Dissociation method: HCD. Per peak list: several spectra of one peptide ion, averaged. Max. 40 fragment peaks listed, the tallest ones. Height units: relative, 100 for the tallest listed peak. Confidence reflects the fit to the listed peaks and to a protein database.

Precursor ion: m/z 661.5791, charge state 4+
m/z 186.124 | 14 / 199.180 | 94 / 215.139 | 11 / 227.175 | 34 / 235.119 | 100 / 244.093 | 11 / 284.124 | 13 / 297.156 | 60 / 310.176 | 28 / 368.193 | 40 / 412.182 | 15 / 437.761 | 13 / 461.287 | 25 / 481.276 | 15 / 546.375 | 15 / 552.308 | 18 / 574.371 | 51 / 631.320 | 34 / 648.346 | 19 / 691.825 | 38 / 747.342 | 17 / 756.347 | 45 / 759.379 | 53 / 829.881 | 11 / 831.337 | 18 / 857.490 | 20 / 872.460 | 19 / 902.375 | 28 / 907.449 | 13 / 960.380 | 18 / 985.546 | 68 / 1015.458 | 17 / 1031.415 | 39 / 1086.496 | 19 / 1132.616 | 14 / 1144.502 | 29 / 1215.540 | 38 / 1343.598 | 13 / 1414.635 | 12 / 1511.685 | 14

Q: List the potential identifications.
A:
- LLPHIPADQFPAQALAC[+305.0682]ELYK (prob. 0.99)

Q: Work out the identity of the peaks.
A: 199.180 a2+; 227.175 b2+; 235.119 int(PH); 244.093 int(DQ); 284.124 int(PAD); 297.156 int(PAQ); 310.176 y2+; 368.193 int(PAQA); 412.182 int(PADQ); 461.287 b4+; 481.276 int(PAQAL); 546.375 a5+; 552.308 y4+; 574.371 b5+; 631.320 int(PHIPAD); 747.342 y11-H2O++; 756.347 y11++; 829.881 y12++; 857.490 b8+; 960.380 y5+; 985.546 b9+; 1031.415 y6+; 1132.616 b10+; 1144.502 y7+; 1215.540 y8+; 1343.598 y9+; 1414.635 y10+; 1511.685 y11+

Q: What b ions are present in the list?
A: b2, b4, b5, b8, b9 and b10.

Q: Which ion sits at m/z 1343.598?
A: What appears at m/z 1343.598 is y9+, namely the last 9 residues (QALACELYK), charge 1+.

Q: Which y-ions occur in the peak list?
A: y2, y4, y5, y6, y7, y8, y9, y10, y11 and y12.